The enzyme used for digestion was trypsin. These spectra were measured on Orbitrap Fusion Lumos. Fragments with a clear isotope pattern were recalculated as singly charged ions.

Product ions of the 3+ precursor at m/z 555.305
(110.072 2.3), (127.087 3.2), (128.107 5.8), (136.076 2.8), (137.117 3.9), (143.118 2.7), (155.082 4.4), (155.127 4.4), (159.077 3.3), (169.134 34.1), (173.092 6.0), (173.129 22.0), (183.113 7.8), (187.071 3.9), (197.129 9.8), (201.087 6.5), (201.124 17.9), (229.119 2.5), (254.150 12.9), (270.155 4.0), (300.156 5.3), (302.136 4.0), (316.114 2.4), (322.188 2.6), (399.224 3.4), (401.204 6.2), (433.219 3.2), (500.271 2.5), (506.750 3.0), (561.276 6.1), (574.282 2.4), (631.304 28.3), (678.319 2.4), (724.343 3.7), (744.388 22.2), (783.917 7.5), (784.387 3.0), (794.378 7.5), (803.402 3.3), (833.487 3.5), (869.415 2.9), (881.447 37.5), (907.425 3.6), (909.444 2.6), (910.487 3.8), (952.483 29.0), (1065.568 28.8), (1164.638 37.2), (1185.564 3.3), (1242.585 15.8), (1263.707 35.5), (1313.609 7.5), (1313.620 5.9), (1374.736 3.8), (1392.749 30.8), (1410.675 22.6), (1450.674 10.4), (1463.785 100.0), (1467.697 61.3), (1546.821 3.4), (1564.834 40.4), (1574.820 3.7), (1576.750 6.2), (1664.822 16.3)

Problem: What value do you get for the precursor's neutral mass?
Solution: 1662.893 Da, calculated as (m/z − 1.00728) × 3.

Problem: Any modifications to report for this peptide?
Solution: Yes. Modification list: a heavy SILAC label on R17.

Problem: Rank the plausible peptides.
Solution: {"VTAEVVLAHLGGGSTSR[+10.0083]": 0.99}

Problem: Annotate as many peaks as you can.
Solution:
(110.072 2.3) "H immonium", (127.087 3.2) "unknown", (128.107 5.8) "unknown", (136.076 2.8) "unknown", (137.117 3.9) "unknown", (143.118 2.7) "unknown", (155.082 4.4) "internal TA-H2O", (155.127 4.4) "unknown", (159.077 3.3) "unknown", (169.134 34.1) "unknown", (173.092 6.0) "internal TA", (173.129 22.0) "a2+", (183.113 7.8) "b2-H2O+", (187.071 3.9) "unknown", (197.129 9.8) "unknown", (201.087 6.5) "internal AE", (201.124 17.9) "b2+", (229.119 2.5) "internal EV", (254.150 12.9) "b3-H2O+", (270.155 4.0) "unknown", (300.156 5.3) "internal AEV", (302.136 4.0) "internal TAE", (316.114 2.4) "unknown", (322.188 2.6) "internal LAH", (399.224 3.4) "internal AEVV", (401.204 6.2) "b4+", (433.219 3.2) "unknown", (500.271 2.5) "b5+", (506.750 3.0) "unknown", (561.276 6.1) "unknown", (574.282 2.4) "y6+", (631.304 28.3) "y7+", (678.319 2.4) "unknown", (724.343 3.7) "unknown", (744.388 22.2) "y8+", (783.917 7.5) "unknown", (784.387 3.0) "unknown", (794.378 7.5) "unknown", (803.402 3.3) "unknown", (833.487 3.5) "unknown", (869.415 2.9) "unknown", (881.447 37.5) "y9+", (907.425 3.6) "unknown", (909.444 2.6) "unknown", (910.487 3.8) "unknown", (952.483 29.0) "y10+", (1065.568 28.8) "y11+", (1164.638 37.2) "y12+", (1185.564 3.3) "unknown", (1242.585 15.8) "unknown", (1263.707 35.5) "y13+", (1313.609 7.5) "unknown", (1313.620 5.9) "unknown", (1374.736 3.8) "b15-H2O+", (1392.749 30.8) "b15+", (1410.675 22.6) "unknown", (1450.674 10.4) "unknown", (1463.785 100.0) "y15+", (1467.697 61.3) "unknown", (1546.821 3.4) "y16-H2O+", (1564.834 40.4) "y16+", (1574.820 3.7) "unknown", (1576.750 6.2) "unknown", (1664.822 16.3) "unknown"